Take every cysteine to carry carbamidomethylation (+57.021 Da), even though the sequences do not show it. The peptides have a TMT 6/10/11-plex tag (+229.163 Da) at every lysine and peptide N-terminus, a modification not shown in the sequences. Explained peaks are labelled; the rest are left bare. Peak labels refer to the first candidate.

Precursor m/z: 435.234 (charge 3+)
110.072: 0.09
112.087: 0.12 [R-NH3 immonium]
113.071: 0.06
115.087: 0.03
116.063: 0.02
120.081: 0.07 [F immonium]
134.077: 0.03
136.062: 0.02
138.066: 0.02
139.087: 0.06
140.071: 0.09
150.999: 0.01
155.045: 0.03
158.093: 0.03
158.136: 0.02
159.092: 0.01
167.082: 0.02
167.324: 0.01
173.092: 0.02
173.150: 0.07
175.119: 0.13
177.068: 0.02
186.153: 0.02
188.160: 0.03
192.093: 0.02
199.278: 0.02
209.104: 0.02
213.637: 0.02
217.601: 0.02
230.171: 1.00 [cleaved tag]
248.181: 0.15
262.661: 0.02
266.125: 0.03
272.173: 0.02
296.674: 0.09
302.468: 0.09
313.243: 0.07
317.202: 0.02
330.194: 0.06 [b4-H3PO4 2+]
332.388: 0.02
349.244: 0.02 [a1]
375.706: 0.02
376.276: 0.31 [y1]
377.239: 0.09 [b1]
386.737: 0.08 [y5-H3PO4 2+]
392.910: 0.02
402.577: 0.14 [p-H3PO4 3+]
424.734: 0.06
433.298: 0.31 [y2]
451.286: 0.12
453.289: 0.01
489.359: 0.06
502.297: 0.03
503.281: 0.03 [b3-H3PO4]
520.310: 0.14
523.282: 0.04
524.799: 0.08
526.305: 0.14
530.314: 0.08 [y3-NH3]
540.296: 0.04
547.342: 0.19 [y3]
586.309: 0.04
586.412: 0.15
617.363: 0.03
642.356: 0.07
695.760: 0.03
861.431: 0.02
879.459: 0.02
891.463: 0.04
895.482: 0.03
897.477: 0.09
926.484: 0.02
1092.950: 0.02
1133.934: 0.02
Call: FGS(ph)RNGK - 0.99
PTMs: phosphorylation on S3
Chemical formula: C48[13C]8H93N14[15N]2O17P
Cleavages seen: 4 of 6
Protein: Peptidyl-prolyl cis-trans isomerase A (PPIA, P62937)
Organism: Homo sapiens
Neutral mass: 1302.680 Da
Order taken from the database: G2-R4

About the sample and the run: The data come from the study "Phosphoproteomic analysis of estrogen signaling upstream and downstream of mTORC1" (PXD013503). The sample comes from Homo sapiens. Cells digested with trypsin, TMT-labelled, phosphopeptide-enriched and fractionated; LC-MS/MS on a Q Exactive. Sample details: strain: MCF-7; material: cells; mixed conditions: estrogen; estrogen plus rapamycin. Instrument | Q Exactive.